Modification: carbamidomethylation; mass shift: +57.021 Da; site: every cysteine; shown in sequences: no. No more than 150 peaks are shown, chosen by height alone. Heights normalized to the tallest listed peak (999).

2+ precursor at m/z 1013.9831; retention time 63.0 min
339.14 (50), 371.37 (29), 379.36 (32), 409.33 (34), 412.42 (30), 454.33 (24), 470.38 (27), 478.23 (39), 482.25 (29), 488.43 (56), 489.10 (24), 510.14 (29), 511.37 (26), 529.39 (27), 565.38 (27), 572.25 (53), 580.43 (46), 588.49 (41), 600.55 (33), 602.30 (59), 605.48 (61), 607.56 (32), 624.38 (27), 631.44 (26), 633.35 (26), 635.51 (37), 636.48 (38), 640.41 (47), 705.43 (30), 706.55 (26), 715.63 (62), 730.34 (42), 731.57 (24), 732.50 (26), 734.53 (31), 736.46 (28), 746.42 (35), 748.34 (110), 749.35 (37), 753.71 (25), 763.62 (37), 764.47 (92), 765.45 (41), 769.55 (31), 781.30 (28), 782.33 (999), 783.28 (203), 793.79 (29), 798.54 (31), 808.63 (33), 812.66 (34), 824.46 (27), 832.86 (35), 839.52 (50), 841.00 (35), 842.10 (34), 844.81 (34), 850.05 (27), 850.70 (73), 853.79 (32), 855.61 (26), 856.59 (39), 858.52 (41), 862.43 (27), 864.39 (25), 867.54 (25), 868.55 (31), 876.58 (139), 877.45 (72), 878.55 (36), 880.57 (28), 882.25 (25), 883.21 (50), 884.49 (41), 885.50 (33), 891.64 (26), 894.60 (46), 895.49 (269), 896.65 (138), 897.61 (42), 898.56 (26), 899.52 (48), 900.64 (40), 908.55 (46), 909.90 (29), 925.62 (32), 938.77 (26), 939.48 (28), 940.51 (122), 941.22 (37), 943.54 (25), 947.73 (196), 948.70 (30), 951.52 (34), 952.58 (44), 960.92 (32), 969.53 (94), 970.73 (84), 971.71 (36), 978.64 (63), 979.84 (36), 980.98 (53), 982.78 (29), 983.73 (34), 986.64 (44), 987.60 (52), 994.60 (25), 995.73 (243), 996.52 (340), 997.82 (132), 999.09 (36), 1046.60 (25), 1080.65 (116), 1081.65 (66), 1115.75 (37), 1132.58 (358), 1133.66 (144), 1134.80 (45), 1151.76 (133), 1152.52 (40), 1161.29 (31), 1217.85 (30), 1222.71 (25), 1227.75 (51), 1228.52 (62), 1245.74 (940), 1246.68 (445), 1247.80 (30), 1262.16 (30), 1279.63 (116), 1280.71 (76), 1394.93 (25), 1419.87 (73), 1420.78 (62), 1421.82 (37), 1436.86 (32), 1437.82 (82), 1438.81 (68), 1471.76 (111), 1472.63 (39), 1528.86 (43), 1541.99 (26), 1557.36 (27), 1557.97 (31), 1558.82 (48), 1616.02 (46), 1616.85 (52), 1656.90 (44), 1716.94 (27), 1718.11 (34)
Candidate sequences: {"IKEVYDGAAGQLPEGSTYE": "99%"}
Theoretical neutral mass: 2025.9531 Da; Precursor mass error: -0.7 ppm; Matched intensity: 53%; Bonds covered: 14 of 18; Neutral mass: 2025.952 Da; Peptide ends: one end was not made by the enzyme; Order taken from the database: I1-E3, G10-Q11, P13-E14
Labelled peaks: 782.33 [y7], 1245.74 [b12], 1246.68 [b12+i], 1132.58 [b11], 895.49 [y8], 783.28 [y7+i], 947.73 [b9], 1133.66 [b11+i], 876.58 [b8], 896.65 [y8+i], 1151.76 [y11], 940.51 [b18²⁺], 1080.65 [y10], 1279.63 [y13], 1471.76 [b14], 748.34 [b6], 764.47 [y7-H2O], 1280.71 [y13+i], 1081.65 [y10+i], 605.48 [a5], 1616.85 [b16+i], 987.60 [b10-NH3], 1227.75 [b12-H2O], 1616.02 [b16], 986.64 [b10-H2O], 1656.90 [y16], 1528.86 [b15], 765.45 [y7-H2O+i], 858.52 [b8-H2O], 1472.63 [b14+i], 749.35 [b6+i], 1718.11 [b17+i], 948.70 [b9+i], 371.37 [b3], 1716.94 [b17], 470.38 [b4], 633.35 [b5], 1222.71 [y12]

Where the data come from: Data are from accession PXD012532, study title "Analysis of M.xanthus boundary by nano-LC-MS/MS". Material from Myxococcus xanthus DK 1622 was analysed. The sample: strain: DK1622; material: colony cells from interaction zone; medium: CTT agar (1.5%); pairing: wild type with wild type (non-boundary); genotype: wild type. Protease used: trypsin. How were the spectra acquired? On LTQ Orbitrap Velos, using CID. Low-resolution MS/MS; allow 0.5 m/z on fragment masses.